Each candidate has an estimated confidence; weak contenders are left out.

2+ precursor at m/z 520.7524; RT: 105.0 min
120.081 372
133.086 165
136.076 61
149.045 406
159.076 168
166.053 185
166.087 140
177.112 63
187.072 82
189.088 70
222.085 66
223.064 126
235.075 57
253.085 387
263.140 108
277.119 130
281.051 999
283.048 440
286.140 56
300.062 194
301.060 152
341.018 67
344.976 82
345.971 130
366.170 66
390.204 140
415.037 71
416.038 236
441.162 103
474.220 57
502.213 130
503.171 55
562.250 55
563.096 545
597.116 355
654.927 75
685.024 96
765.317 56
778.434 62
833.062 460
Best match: DAVFELISM(ox)
Confidence: firm, 99%
Other contenders: -
Modifications: oxidation on M9
Elemental formula: C46H73N9O16S
Precursor mass error: +0.6 ppm
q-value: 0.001
Protein's organism: Homo sapiens
Stretches of unproven order: D1-A2, F4-E5
Peak annotations:
120.081 → imm(F)
159.076 → a2
166.053 → y1
187.072 → b2
189.088 → y2-CH4SO
235.075 → y2-H2O
253.085 → y2
286.140 → b3
366.170 → y3
562.250 → b5

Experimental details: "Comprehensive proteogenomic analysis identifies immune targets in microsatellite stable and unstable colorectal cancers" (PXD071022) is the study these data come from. Derived from Homo sapiens. Protease: none. The peptides were measured on Orbitrap Ascend.